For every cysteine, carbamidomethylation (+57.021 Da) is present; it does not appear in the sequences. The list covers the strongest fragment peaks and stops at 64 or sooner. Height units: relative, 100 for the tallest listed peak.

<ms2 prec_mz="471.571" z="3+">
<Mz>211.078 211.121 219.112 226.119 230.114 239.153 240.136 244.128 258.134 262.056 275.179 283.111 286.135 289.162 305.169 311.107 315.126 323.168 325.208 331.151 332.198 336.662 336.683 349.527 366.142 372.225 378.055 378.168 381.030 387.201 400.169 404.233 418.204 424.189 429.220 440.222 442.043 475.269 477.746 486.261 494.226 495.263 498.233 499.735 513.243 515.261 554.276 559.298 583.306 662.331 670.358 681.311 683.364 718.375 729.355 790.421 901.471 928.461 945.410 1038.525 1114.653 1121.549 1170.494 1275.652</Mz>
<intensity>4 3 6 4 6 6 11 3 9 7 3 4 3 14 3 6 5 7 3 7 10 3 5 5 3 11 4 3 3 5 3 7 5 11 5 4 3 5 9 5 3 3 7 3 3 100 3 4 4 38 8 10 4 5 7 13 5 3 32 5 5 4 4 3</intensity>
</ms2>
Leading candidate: M[Oxidation]YLAQKFPENR (99%)
Molecular formula: C63H97N17O18S; Calculated monoisotopic mass: 1411.6918 Da; Cleavages seen: 7 of 10; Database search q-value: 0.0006; Organism: Saccharomyces cerevisiae; Measured neutral mass: 1411.691 Da; Order taken from the database: M1-Y2, A4-Q5, N10-R11
Assignments:
* 289.16 = y2
* 418.20 = y3
* 515.26 = y4
* 258.13 = y4++
* 662.33 = y5
* 790.42 = y6
* 495.26 = y8++
* 311.11 = b2
* 424.19 = b3
* 498.23 = y4-NH3
* 387.20 = y6-NH3++
* 486.26 = y8-H2O++
* 283.11 = a2
* 404.23 = internal QKF
* 475.27 = internal AQKF

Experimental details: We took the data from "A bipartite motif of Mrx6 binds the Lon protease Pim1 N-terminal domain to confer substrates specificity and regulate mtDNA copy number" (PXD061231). Sample source (organism): Saccharomyces cerevisiae. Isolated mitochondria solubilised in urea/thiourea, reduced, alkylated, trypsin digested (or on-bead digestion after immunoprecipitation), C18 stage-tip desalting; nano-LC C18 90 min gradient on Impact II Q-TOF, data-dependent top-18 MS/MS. Conditions of this sample: material: mitochondria. Protease for the digest: trypsin. Data acquired on impact II. The software merged each recognised isotope cluster into one peak at charge 1.